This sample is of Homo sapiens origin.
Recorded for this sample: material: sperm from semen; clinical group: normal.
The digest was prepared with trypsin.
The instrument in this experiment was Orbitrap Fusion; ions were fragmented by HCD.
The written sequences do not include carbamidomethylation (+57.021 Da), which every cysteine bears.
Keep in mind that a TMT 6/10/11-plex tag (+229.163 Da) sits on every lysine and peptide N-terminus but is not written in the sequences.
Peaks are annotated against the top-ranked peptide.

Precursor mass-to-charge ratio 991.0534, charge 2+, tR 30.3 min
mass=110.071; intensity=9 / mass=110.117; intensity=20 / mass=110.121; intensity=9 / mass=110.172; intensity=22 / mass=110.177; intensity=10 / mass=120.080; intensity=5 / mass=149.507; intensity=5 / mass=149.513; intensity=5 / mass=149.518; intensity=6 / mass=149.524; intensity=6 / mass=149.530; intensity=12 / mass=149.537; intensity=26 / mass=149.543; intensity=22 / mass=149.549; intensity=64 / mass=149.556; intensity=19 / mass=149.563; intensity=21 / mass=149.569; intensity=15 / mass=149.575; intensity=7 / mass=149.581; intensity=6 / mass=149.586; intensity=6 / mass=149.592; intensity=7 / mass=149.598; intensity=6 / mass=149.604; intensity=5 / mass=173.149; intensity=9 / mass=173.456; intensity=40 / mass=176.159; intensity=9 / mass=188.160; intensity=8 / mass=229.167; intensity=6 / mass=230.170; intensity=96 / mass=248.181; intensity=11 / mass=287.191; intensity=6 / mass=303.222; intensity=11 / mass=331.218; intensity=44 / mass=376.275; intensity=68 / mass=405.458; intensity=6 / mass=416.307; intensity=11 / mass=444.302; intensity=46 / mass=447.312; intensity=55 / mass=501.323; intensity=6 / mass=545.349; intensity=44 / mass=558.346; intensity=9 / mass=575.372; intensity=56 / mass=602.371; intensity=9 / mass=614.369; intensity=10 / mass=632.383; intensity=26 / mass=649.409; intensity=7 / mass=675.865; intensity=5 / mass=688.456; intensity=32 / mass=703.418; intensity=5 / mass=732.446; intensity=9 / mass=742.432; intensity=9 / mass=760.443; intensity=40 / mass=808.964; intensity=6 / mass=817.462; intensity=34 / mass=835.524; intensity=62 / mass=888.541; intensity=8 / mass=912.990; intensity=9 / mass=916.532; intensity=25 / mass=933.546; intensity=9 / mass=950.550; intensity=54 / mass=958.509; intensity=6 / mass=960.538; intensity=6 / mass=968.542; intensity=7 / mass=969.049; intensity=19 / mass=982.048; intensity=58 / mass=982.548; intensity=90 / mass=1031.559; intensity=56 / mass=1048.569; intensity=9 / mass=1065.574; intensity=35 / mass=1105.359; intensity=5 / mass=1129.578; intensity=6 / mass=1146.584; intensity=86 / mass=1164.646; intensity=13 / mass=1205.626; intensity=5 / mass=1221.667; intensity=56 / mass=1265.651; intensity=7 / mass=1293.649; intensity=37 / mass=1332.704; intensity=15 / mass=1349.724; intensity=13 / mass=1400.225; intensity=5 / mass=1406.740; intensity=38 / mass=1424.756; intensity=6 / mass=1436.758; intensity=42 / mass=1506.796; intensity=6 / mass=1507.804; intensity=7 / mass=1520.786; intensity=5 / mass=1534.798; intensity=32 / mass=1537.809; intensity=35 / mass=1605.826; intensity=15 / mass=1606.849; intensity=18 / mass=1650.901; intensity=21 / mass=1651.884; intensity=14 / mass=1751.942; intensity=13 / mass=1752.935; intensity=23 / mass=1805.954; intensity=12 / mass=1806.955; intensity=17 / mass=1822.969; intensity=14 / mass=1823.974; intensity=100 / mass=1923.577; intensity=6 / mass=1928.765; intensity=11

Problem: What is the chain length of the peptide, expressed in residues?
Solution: Residue count: 14.

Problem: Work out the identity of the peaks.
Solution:
- 376.275: y_1 +K
- 447.312: y_2 +A
- 575.372: y_3 +Q
- 688.456: y_4 +L
- 835.524: y_5 +F
- 950.550: y_6 +D
- 1065.574: y_7 +D
- 1164.646: y_8 +V
- 1221.667: y_9 +G
- 1349.724: y_10 +Q
- 1436.758: y_11 +S
- 1537.809: y_12 +T
- 1650.901: y_13 +L
- 331.218: b_1 +T
- 444.302: b_2 +L
- 545.349: b_3 +T
- 632.383: b_4 +S
- 760.443: b_5 +Q
- 817.462: b_6 +G
- 916.532: b_7 +V
- 1031.559: b_8 +D
- 1146.584: b_9 +D
- 1293.649: b_10 +F
- 1406.740: b_11 +L
- 1534.798: b_12 +Q
- 1605.826: b_13 +A
- 558.346: y_3-NH3
- 1332.704: y_10-NH3
- 1520.786: y_12-NH3
- 614.369: b_4-H2O
- 742.432: b_5-H2O
- 303.222: a_1
- 416.307: a_2
- 732.446: a_5
- 888.541: a_7
- 1265.651: a_10
- 1506.796: a_12
- 982.048: precursor-H2O++
- 982.548: precursor-NH3++
- 120.080: Imm-F
- 230.170: whole tag
- 1507.804: a_12 13C

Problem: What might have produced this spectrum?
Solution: TLTSQGVDDFLQAK - firm, 99%

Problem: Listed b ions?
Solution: b1, b2, b3, b4, b5, b6, b7, b8, b9, b10, b11, b12 and b13.